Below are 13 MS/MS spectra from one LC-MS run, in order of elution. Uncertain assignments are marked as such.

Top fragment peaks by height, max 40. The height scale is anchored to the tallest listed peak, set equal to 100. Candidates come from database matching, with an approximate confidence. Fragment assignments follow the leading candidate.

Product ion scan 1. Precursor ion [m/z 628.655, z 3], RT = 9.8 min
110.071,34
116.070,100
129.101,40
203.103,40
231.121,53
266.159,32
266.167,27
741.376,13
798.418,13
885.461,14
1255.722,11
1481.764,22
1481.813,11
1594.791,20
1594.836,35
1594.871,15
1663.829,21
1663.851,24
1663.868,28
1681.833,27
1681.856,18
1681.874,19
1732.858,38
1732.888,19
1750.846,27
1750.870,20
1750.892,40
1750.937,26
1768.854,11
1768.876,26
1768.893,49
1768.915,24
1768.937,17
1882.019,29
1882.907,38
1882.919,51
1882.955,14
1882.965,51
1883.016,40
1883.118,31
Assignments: 110.071 (immonium H), 116.070 (y1), 203.103 (y2), 266.159 (b2), 741.376 (b13 2+), 1594.836 (b14), 1663.829 (b15-H2O), 1681.856 (b15), 1750.870 (b16-H2O), 1768.876 (b16)
Rank 1: KHKVYACEVTHQGLSSP
Confidence: 0.90
Cleavages seen: 5 of 16; Residues the ladder does not order: K1-H2, K3-G13

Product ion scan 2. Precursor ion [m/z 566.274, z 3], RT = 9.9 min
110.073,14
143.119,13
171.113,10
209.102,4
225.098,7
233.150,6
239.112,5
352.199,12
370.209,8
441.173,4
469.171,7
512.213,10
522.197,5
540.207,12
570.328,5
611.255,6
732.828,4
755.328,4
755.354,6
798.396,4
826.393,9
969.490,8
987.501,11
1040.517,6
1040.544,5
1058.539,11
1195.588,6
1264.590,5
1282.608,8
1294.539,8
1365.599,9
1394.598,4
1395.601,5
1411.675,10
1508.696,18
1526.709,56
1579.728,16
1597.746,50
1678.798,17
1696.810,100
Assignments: 110.073 (immonium H), 143.119 (a2), 171.113 (b2), 209.102 (int HA), 225.098 (int SH), 233.150 (y2), 352.199 (y3-H2O), 370.209 (y3), 469.171 (int DESH), 570.328 (y5), 732.828 (b14 2+), 755.328 (y14-NH3 2+), 969.490 (y9-H2O), 987.501 (y9), 1040.517 (y10-H2O), 1058.539 (y10), 1195.588 (y11), 1264.590 (y12-H2O), 1282.608 (y12), 1411.675 (y13), 1508.696 (y14-H2O), 1526.709 (y14), 1579.728 (y15-H2O), 1597.746 (y15), 1696.810 (p)
Rank 1: VADESHAGCEKSLHTL
Confidence: 0.99
Cleavages seen: 10 of 15; Residues the ladder does not order: G8-K11, S12-L13, T15-L16

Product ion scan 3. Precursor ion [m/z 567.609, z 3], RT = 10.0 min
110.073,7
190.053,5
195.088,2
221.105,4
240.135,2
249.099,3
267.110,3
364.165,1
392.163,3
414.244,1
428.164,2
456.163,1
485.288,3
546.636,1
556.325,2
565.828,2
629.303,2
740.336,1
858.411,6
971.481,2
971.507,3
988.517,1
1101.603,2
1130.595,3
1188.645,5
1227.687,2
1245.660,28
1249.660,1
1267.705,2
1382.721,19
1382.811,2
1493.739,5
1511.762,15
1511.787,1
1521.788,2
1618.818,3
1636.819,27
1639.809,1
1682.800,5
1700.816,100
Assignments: 110.073 (immonium H), 190.053 (b1), 428.164 (a3), 456.163 (b3), 629.303 (y5-NH3), 858.411 (y7-NH3), 971.481 (y8-NH3), 988.517 (y8), 1101.603 (y9), 1188.645 (y10), 1245.660 (y11), 1382.721 (y12), 1493.739 (y13-H2O), 1511.762 (y13), 1700.816 (p)
Rank 1: [+42.0106]-M[+15.9949]EHGSIITQARRED
Confidence: 0.90
Cleavages seen: 6 of 13; Residues the ladder does not order: I7-D14

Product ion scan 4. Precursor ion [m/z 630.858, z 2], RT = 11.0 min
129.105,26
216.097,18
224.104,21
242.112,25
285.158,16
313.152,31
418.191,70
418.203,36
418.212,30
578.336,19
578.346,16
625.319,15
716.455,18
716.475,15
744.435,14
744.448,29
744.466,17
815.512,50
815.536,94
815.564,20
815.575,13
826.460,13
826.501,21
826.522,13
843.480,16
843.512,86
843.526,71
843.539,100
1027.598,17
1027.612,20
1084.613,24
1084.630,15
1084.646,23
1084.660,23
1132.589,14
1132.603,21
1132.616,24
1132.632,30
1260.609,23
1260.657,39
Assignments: 216.097 (y3-H2O), 224.104 (int PSG-H2O), 242.112 (int PSG), 313.152 (int PSGA), 418.191 (y5), 578.336 (b12 2+), 716.455 (a7), 744.448 (b7), 826.501 (b8-NH3), 843.526 (b8), 1027.598 (b10), 1084.630 (b11), 1132.616 (y12)
Rank 1: KGLFRAAVPSGAS
Confidence: 0.99
Cleavages seen: 6 of 12; Residues the ladder does not order: G2-A7, P9-S10

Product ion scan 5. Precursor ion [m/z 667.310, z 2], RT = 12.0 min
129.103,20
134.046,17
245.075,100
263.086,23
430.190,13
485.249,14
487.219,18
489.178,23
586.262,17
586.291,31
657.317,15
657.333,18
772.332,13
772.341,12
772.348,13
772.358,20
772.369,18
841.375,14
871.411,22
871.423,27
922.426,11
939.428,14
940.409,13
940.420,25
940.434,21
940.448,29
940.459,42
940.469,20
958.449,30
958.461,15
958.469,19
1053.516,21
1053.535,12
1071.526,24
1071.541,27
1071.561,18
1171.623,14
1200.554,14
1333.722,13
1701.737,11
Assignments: 134.046 (y1), 245.075 (y2-H2O), 263.086 (y2), 430.190 (b4), 487.219 (b5), 586.291 (b6), 657.317 (b7), 772.348 (b8), 871.411 (b9), 940.434 (b10-H2O), 958.449 (b10), 1053.516 (b11-H2O), 1071.526 (b11), 1200.554 (b12)
Rank 1: ADKDGVADVSIED
Confidence: 0.99
Cleavages seen: 9 of 12; Residues the ladder does not order: A1-D4

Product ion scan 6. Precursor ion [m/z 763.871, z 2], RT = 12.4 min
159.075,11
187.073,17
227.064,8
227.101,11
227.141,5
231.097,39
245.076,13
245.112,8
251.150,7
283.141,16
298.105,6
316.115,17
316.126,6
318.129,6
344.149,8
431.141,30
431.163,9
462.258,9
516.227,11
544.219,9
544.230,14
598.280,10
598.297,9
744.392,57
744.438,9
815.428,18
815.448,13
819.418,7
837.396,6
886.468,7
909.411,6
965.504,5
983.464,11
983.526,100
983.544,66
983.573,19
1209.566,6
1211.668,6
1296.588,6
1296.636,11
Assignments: 159.075 (a2), 187.073 (b2), 245.076 (int ED), 245.112 (y2-NH3), 283.141 (int PGQ), 298.105 (b3-H2O), 316.115 (b3), 431.141 (b4), 462.258 (y4), 544.230 (b5), 744.392 (y7), 815.428 (y8), 886.468 (y9), 965.504 (y10-H2O), 983.526 (y10)
Rank 1: DAEDLPAAPGQSIDK
Confidence: 0.99
Cleavages seen: 8 of 14; Residues the ladder does not order: D1-A2, P9-Q11, S12-K15

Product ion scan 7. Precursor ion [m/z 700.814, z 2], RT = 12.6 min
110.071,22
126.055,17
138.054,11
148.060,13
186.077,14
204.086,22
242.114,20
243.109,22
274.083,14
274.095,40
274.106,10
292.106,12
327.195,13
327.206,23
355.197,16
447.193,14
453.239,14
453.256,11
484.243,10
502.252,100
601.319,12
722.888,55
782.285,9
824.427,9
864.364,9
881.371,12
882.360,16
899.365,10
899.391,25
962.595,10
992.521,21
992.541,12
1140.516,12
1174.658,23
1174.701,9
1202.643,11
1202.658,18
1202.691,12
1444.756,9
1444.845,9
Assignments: 148.060 (y1), 242.114 (int PSG), 355.197 (int AVPS), 484.243 (y5-H2O), 502.252 (y5), 601.319 (y6), 881.371 (b10-H2O), 882.360 (b10-NH3), 899.391 (b10)
Rank 1: GAEDQNGGAVPSGLE
Confidence: 0.60
Other possibilities: something unlisted 0.40

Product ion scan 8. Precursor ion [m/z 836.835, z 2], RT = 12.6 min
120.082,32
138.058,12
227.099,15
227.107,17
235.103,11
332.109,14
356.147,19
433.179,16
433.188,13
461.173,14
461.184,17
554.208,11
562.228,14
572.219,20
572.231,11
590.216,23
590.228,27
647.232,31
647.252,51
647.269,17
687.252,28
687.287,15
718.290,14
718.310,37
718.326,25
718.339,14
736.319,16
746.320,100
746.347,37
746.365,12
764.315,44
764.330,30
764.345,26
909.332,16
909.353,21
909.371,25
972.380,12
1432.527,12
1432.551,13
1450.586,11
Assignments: 120.082 (immonium F), 227.099 (b2), 332.109 (int TDD), 356.147 (int PEE), 461.173 (b4-H2O), 554.208 (y5), 572.219 (int PEETD), 590.216 (b5-H2O), 647.232 (b6-H2O), 736.319 (a7), 746.320 (b7-H2O), 764.315 (b7), 909.353 (y8), 1432.551 (b13-H2O), 1450.586 (b13)
Rank 1: EPDHEGVPEETDDFG
Confidence: 0.90
Cleavages seen: 4 of 14; Residues the ladder does not order: E1-P2, D3-V7, P8-E10, T11-D13, F14-G15

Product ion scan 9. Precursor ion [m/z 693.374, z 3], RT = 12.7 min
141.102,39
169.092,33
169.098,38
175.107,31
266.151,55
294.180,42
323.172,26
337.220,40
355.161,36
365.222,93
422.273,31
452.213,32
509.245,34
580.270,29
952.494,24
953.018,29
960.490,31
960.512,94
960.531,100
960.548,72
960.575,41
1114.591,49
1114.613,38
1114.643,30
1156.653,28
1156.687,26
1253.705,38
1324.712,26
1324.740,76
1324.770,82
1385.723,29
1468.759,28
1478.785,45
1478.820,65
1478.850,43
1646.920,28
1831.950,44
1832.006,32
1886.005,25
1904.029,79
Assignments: 141.102 (a2), 169.098 (b2), 175.107 (y2), 266.151 (b3), 294.180 (int PPV), 323.172 (int PGPA), 355.161 (int GPAE), 365.222 (b4), 452.213 (int PGPAE), 952.494 (b22 2+), 1324.740 (b15), 1478.820 (b17), 1646.920 (b19), 1886.005 (b22-H2O), 1904.029 (b22)
Rank 1: APPVPPVKPGAGAANPGPAEGAVG
Confidence: 0.90
Cleavages seen: 7 of 23; Residues the ladder does not order: A1-P2, P5-N15, P16-G17, P18-A19, E20-A22, V23-G24

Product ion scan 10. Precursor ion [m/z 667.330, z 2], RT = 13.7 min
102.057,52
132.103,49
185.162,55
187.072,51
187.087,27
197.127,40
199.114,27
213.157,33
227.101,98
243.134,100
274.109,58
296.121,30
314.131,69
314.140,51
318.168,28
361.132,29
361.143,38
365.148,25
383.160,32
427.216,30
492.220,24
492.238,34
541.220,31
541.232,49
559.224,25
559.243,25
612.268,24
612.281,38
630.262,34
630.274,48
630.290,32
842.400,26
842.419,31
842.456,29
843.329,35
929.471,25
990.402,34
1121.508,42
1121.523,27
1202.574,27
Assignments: 102.057 (immonium E), 132.103 (y1), 185.162 (a2), 213.157 (b2), 243.134 (y2-H2O), 314.140 (int PES), 318.168 (y3), 492.238 (y5), 559.243 (int PESSSA), 842.419 (b9), 929.471 (b10), 1121.508 (y12), 1202.574 (b13)
Rank 1: LVPESSSAASSGEL
Confidence: 0.90
Cleavages seen: 5 of 13; Residues the ladder does not order: L1-V2, P3-A9, G12-E13

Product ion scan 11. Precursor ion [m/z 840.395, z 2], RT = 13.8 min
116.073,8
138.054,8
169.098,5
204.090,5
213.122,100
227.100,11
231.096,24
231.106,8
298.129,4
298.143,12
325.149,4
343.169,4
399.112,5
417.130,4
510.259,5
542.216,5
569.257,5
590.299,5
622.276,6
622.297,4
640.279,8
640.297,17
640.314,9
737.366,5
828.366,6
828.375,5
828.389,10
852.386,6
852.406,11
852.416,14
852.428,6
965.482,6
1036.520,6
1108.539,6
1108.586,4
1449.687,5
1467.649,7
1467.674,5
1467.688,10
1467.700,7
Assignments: 213.122 (y2), 510.259 (y5), 569.257 (int PASSPE), 828.375 (b9), 852.406 (y9), 1467.649 (b16)
Rank 1: VEDGDIAGAPASSPEAPP
Confidence: 0.60
Other possibilities: something unlisted 0.40

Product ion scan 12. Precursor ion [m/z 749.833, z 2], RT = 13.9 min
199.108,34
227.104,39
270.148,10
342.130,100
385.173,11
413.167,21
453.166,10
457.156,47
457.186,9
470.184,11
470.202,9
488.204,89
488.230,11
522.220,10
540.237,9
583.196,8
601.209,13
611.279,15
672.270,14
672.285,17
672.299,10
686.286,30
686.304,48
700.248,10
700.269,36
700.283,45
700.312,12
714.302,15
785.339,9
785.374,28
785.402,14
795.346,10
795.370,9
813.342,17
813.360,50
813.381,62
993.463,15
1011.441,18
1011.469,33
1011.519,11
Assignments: 342.130 (int PED), 413.167 (int PEDA), 470.184 (y5-H2O), 488.204 (y5), 540.237 (int PTPED), 686.304 (y7), 714.302 (b7), 785.374 (y8), 795.346 (b8-H2O), 813.360 (b8), 993.463 (b10-H2O), 1011.469 (b10)
Rank 1: IPEDDSGVPTPEDAG
Confidence: 0.60
Other possibilities: something unlisted 0.40

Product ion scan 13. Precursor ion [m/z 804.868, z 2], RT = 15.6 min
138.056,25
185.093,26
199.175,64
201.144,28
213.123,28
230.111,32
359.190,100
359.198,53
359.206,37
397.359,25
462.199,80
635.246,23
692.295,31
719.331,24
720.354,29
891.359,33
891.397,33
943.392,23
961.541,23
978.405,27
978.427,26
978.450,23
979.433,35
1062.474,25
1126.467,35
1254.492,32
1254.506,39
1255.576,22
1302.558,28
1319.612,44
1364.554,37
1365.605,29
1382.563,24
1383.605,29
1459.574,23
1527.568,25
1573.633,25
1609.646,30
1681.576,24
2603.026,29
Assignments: 359.190 (y3), 462.199 (y4), 719.331 (y7), 891.397 (y9), 978.427 (y10), 1254.492 (y12), 1364.554 (y13-H2O), 1382.563 (y13)
Rank 1: LIQEM[+15.9949]SGDASVCPDK
Confidence: 0.99
Cleavages seen: 7 of 14; Residues the ladder does not order: E4-M5, G7-D8, A9-V11, P13-K15

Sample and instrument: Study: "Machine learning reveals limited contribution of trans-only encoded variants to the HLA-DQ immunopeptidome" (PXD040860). The biological source of the sample is Homo sapiens. Experimental condition: run type: fraction series; strain: IHW09090; material: HLA-homozygous B lymphoblastoid cells; medium: RPMI with 15% fetal bovine serum and sodium pyruvate; extract: HLA-DQ-bound peptides (SPVL3 antibody affinity eluate); fraction: RP-HPLC fraction 18. A protease was not used on the sample before the peptides were measured. Acquired on TripleTOF 5600.